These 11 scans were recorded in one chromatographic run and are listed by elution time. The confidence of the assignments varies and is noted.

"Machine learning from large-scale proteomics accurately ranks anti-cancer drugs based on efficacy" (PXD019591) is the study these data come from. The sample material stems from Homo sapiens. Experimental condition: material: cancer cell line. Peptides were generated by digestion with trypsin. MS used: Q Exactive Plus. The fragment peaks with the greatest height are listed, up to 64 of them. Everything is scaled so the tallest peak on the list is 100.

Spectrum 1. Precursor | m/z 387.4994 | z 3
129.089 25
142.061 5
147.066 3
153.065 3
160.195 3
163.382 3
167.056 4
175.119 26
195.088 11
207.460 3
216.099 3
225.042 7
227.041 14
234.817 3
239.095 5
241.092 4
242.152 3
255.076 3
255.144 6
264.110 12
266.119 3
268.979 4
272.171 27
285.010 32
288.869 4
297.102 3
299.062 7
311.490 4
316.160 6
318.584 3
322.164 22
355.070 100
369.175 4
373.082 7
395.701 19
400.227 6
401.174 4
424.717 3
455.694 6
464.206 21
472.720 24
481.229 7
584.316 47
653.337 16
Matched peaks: y1 175.119; b2 216.099; y2-NH3 255.144; y2 272.171; y7-H3PO4(2+) 395.701; y3 400.227; y9-H3PO4(2+) 481.229; y5 584.316; y6-H3PO4 653.337
Best candidate: TNGHS(+79.97)PSQPR
Estimated confidence: 0.99
Formula: C43H70N17O19P; Source protein: PALM2-AKAP2 fusion protein (PALM2AKAP2, Q9Y2D5); Residues: 362-371; Organism: Homo sapiens; Order not fixed by the main ion series: T1-N2, G3-S5, P6-S7

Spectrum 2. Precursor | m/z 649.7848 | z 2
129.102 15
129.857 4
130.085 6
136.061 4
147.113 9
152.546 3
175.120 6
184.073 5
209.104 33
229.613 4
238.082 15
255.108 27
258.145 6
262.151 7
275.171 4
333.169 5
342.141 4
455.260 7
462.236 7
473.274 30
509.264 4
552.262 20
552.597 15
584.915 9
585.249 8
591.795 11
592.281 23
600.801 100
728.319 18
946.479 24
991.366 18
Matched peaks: no ion series assigned
Best candidate: none found

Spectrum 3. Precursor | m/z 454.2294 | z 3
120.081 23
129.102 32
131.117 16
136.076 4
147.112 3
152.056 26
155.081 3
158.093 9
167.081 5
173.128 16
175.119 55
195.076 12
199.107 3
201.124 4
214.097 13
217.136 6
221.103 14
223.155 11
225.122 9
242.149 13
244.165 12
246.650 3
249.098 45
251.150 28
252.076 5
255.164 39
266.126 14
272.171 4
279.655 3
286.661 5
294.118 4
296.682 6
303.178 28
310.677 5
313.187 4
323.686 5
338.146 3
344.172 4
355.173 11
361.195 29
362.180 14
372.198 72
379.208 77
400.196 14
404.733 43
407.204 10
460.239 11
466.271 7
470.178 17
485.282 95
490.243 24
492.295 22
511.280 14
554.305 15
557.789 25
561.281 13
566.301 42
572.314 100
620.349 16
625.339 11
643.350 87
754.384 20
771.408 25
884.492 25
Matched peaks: y1-NH3 158.093; internal SL-CO 173.128; y1 175.119; internal SL 201.124; internal HL-CO 223.155; b2-NH3 225.122; b2 242.149; b4(2+) 246.650; internal HL 251.150; internal QH 266.126; y5-H3PO4(2+) 286.661; y2 303.178; b5(2+) 310.677; internal LQA 313.187; b3-H2O 361.195; b3-NH3 362.180; y3-H3PO4 372.198; b3 379.208; y3 470.178; y4-H3PO4 485.282; b4 492.295; y9-H3PO4(2+) 511.280; y5-H3PO4 572.314; b5 620.349; y6-H3PO4 643.350; y7-H3PO4 771.408; y8-H3PO4 884.492
Best candidate: LQHLQASLS(+79.97)QR
Estimated confidence: 0.99
Formula: C54H94N19O20P; Source protein: ATP-dependent DNA helicase Q4 (RECQL4, O94761); Residues: 172-182; Organism: Homo sapiens; Order not fixed by the main ion series: L1-Q2, A6-L8

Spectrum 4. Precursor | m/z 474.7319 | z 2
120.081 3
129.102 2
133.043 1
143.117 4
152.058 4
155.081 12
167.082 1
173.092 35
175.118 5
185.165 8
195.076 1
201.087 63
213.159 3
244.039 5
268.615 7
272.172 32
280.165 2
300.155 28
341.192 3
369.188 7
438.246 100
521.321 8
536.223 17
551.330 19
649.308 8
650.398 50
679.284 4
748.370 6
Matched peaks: no ion series assigned
Best candidate: unidentified

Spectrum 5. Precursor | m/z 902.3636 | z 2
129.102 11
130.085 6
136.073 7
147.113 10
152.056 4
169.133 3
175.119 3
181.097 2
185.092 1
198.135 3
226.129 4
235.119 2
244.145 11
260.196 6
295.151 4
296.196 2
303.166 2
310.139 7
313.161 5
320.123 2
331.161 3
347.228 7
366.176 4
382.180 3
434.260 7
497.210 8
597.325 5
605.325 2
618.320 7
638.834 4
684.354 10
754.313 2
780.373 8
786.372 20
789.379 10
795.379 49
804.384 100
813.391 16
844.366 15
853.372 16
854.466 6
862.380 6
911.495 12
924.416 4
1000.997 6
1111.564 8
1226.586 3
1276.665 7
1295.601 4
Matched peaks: y1-H2O 129.102; y1-NH3 130.085; y1 147.113; b2-H3PO4 226.129; y2 260.196; b3-H3PO4 313.161; y3 347.228; y4 434.260; y5 597.325; y6 684.354; p-H3PO4(2+) 853.372; y8 854.466; y10 1111.564; y11 1226.586; y12-H3PO4 1295.601
Best candidate: RS(+79.97)SS(+79.97)DEQGLSYSSLK
Estimated confidence: 0.65
Competing matches: RSS(+79.97)S(+79.97)DEQGLSYSSLK (0.30); RS(+79.97)S(+79.97)SDEQGLSYSSLK (0.05)
The fragments leave the site open.
Source protein: Interleukin-1 receptor accessory protein (IL1RAP, Q9NPH3); Residues: 554-568; Organism: Homo sapiens

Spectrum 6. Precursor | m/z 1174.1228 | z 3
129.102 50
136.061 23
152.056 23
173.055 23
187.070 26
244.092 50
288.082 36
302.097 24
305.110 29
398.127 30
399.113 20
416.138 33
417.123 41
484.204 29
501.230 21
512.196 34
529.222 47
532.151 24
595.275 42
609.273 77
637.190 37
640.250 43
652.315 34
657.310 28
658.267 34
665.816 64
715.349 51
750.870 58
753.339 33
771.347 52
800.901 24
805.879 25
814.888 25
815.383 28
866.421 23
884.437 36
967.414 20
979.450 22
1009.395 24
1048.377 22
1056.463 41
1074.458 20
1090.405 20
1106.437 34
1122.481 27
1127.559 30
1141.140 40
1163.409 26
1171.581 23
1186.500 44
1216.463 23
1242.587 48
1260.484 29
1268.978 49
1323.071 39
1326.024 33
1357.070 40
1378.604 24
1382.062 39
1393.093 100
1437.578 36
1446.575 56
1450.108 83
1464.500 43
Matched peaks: no ion series assigned
Best candidate: unidentified

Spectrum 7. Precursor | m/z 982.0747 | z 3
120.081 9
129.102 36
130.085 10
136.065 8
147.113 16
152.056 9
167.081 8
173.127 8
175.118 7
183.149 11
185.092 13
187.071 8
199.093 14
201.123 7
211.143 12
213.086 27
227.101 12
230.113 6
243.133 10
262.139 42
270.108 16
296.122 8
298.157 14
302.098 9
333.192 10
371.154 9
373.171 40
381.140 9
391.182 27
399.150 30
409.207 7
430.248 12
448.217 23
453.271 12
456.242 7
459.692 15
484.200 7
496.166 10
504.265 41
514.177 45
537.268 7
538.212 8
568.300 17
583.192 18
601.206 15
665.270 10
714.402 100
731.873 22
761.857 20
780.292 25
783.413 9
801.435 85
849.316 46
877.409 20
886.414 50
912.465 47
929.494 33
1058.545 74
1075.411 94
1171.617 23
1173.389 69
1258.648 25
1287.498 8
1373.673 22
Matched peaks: no ion series assigned
Best candidate: unassigned

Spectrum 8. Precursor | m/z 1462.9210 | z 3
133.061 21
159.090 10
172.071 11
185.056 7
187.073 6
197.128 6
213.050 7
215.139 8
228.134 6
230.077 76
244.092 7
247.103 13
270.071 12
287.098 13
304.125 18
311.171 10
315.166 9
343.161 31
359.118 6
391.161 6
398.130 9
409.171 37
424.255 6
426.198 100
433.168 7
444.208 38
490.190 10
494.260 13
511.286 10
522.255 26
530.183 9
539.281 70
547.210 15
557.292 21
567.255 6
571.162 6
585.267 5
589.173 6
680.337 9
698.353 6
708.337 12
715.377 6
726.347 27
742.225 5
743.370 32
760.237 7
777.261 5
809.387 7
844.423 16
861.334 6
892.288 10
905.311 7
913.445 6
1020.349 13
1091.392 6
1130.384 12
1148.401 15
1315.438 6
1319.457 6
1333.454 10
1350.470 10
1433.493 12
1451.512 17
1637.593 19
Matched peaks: no ion series assigned
Best candidate: no peptide assigned

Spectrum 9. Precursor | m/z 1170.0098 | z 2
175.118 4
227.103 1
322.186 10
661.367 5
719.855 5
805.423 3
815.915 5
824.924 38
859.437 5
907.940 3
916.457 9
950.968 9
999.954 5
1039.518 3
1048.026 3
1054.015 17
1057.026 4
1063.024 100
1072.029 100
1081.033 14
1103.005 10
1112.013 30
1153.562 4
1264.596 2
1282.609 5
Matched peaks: y1 175.118; y2 322.186; y5 661.367; y12(2+) 719.855; y7 805.423; y14-H2O(2+) 815.915; y14(2+) 824.924; y15-H3PO4(2+) 859.437; y16-H3PO4(2+) 916.457; y17-H3PO4(2+) 999.954; y9 1039.518; y10 1153.562; y11-H2O 1264.596; y11 1282.609
Best candidate: ELS(+79.97)NS(+79.97)PLRENSFGSPLEFR
Estimated confidence: 0.99
Formula: C95H149N27O38P2; Source protein: Serine/arginine repetitive matrix protein 2 (SRRM2, Q9UQ35); Residues: 1316-1334; Organism: Homo sapiens; Order not fixed by the main ion series: E1-S5, P6-L7, S11-F12, G13-S14, P15-E17

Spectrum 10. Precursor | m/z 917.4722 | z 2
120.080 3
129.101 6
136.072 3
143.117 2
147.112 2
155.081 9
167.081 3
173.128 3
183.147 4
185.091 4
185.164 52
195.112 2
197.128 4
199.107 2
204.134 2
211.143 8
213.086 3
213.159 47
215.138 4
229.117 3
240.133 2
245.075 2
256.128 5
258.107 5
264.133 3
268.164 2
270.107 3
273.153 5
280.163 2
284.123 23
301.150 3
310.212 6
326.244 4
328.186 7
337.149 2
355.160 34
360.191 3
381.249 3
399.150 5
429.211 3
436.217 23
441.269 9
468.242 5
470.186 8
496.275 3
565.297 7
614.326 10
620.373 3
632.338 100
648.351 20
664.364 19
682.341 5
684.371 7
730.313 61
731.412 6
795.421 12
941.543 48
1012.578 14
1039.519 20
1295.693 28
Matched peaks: y1-H2O 129.101; y1 147.112; internal PG 155.081; internal PL-CO 183.147; internal DP-CO 185.091; a2 185.164; internal VP 197.128; y2 204.134; internal PL 211.143; internal DP 213.086; b2 213.159; internal LD 229.117; internal GEA 258.107; internal DPG 270.107; y3-H3PO4 273.153; internal PGE 284.123; internal PLV 310.212; b3 326.244; internal VLD 328.186; internal PGEA 355.160; internal PVY 360.191; internal APLV 381.249; internal DPGE 399.150; y4-H3PO4 436.217; b4 441.269; internal PGEAPL 565.297; y6-H3PO4 632.338; y13-H3PO4(2+) 648.351; y6 730.313; y7-H3PO4 731.412; b8 795.421; y9-H3PO4 941.543; y10-H3PO4 1012.578; y9 1039.519; y13-H3PO4 1295.693
Best candidate: LVLDPGEAPLVPVYS(+79.97)GK
Estimated confidence: 0.99
Formula: C82H133N18O27P; Source protein: NFATC2-interacting protein (NFATC2IP, Q8NCF5); Residues: 113-129; Organism: Homo sapiens; Order not fixed by the main ion series: L1-V2, P5-A8, P9-V11, P12-S15

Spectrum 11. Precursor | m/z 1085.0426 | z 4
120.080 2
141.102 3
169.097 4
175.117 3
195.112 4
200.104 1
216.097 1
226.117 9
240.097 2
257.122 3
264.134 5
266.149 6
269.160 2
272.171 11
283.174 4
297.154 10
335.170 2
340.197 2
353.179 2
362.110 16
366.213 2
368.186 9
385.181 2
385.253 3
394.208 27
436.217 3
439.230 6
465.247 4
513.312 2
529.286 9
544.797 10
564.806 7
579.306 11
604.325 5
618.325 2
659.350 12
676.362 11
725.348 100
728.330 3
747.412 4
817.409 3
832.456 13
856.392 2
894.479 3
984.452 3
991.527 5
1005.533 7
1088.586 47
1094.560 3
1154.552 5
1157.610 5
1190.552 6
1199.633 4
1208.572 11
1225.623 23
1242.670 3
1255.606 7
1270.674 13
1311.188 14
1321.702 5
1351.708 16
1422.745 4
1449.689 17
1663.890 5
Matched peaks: no ion series assigned
Best candidate: unidentified